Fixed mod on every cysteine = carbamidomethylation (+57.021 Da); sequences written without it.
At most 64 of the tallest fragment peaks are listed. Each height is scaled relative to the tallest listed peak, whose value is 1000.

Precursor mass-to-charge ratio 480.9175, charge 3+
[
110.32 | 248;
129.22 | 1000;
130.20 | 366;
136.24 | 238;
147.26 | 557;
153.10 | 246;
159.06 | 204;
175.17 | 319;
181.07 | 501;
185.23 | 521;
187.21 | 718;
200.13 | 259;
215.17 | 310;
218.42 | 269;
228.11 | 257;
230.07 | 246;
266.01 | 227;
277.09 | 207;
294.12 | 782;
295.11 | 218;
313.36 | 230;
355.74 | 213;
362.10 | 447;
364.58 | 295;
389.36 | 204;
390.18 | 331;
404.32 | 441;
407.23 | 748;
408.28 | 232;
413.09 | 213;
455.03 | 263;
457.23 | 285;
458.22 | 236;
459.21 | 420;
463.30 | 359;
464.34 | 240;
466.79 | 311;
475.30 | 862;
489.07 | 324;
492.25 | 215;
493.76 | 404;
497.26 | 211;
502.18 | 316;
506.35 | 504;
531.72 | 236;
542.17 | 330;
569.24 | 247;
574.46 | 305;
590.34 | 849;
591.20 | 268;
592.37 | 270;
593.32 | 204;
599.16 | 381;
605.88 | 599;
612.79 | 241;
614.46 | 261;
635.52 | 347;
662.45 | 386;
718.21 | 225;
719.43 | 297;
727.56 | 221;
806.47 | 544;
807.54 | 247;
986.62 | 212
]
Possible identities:
  [Carbamyl]-HILVESEDEAKK (85%)
PTMs: carbamylation on the N-terminus; Formula: C61H101N17O23; Precursor error: +3.5 ppm; Observed mass: 1439.731 Da
Fragment assignments: y4 475.30 | y5 590.34 | b2 294.12 | b3 407.23 | y1 147.26 | y7 806.47 | b4 506.35 | b1 181.07 | b6²⁺ 362.10 | b5 635.52 | y10²⁺ 574.46 | y6 719.43 | y5 13C 591.20 | y7 13C 807.54 | a1 153.10 | b3 13C 408.28

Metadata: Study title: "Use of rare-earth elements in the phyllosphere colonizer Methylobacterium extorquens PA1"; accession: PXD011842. The sample under study is from Methylorubrum extorquens PA1. Sample conditions: strain: PA1; material: bacterial cells. Proteins were subjected to digestion with trypsin. Acquisition details: instrument Orbitrap Fusion, fragmentation HCD. Fragment masses are of low resolution, good to about 0.5 m/z.